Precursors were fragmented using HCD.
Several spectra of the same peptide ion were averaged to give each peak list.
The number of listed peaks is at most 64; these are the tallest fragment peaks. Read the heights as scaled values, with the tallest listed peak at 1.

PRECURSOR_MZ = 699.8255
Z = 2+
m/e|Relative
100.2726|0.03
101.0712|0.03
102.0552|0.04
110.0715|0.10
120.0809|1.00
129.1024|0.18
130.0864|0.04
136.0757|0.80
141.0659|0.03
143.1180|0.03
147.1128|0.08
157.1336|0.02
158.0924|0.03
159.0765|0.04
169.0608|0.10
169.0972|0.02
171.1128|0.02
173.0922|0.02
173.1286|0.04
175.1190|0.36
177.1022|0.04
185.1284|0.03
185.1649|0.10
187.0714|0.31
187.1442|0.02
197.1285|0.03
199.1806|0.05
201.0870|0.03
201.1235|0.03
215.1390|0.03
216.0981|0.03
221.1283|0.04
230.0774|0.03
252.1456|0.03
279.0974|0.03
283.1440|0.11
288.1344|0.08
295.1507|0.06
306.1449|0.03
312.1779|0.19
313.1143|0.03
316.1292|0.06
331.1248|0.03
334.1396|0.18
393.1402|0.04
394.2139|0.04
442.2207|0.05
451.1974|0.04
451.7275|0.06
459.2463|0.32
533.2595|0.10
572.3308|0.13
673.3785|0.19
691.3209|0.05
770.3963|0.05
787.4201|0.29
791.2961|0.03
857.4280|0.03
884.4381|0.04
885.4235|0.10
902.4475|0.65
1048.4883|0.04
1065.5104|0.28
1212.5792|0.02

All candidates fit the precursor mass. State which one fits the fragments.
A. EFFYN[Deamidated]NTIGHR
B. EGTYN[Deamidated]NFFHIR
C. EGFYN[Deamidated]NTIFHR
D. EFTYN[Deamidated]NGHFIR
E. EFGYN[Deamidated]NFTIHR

The answer is C. Tally of matched b and y ions: 2 for A, 5 for B, 14 for C, 2 for D and 10 for E.

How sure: very high
Marked peaks: 175.1190 is y1; 312.1779 is y2; 459.2463 is y3; 572.3308 is y4; 673.3785 is y5; 787.4201 is y6; 394.2139 is y6++; 902.4475 is y7; 451.7275 is y7++; 1065.5104 is y8; 533.2595 is y8++; 1212.5792 is y9; 187.0714 is b2; 334.1396 is b3; 158.0924 is y1-NH3; 295.1507 is y2-NH3; 442.2207 is y3-NH3; 770.3963 is y6-NH3; 884.4381 is y7-H2O; 885.4235 is y7-NH3; 1048.4883 is y8-NH3; 169.0608 is b2-H2O; 316.1292 is b3-H2O; 102.0552 is a1; 159.0765 is a2; 306.1449 is a3; 187.1442 is internal TI-CO; 197.1285 is internal TI-H2O; 215.1390 is internal TI; 216.0981 is internal NT; 230.0774 is internal N[Deamidated]N; 279.0974 is internal YN[Deamidated]; 313.1143 is internal N[Deamidated]NT-H2O; 331.1248 is internal N[Deamidated]NT; 393.1402 is internal YN[Deamidated]N; 110.0715 is Imm-H; 120.0809 is Imm-F; 136.0757 is Imm-Y